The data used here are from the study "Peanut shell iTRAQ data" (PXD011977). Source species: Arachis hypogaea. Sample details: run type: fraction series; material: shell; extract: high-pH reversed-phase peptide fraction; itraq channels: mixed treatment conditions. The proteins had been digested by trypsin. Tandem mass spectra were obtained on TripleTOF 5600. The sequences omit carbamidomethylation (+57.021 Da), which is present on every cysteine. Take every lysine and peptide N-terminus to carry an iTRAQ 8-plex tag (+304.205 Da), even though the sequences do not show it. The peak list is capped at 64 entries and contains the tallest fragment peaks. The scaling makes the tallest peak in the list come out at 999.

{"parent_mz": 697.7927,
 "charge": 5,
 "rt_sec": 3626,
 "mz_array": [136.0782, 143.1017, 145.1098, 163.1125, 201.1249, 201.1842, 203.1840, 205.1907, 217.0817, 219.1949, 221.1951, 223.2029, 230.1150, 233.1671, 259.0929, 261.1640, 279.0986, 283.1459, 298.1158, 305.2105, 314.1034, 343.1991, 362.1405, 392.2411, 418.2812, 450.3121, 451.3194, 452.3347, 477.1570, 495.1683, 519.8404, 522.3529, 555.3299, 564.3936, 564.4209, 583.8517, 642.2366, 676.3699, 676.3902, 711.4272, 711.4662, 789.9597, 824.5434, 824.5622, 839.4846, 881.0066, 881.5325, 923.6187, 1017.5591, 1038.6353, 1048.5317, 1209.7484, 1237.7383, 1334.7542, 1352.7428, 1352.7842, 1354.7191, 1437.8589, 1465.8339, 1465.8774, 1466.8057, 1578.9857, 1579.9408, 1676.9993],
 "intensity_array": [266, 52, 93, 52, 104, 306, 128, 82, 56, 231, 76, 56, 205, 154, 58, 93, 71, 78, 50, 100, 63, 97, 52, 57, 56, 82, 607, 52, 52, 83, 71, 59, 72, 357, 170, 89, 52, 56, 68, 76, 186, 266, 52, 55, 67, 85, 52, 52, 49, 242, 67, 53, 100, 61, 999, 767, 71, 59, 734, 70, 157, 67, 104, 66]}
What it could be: {"SKVDAGADLIVTQLFYDTDIFLK": "99%"}
PTMs: only the fixed ones | Formula: C140[13C]21H258N35[15N]3O46 | Theoretical neutral mass: 3483.9633 Da | Precursor error: -10.4 ppm | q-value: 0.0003 | Neutral mass: 3483.927 Da | Stretches of unproven order: A5-G6, V11-D19
Ions assigned: Y immonium at 136.0782; int DT at 217.0817; int YD at 279.0986; tag ion at 305.2105; b1 at 392.2411; y1 at 451.3194; int YDTD at 495.1683; y2 at 564.3936; b6²⁺ at 583.8517; y3 at 711.4662; b10²⁺ at 789.9597; b2 at 824.5434; y4 at 824.5622; b12-H2O²⁺ at 881.0066; b3 at 923.6187; b4 at 1038.6353; b7 at 1237.7383; b8-H2O at 1334.7542; b8 at 1352.7428; b9 at 1465.8339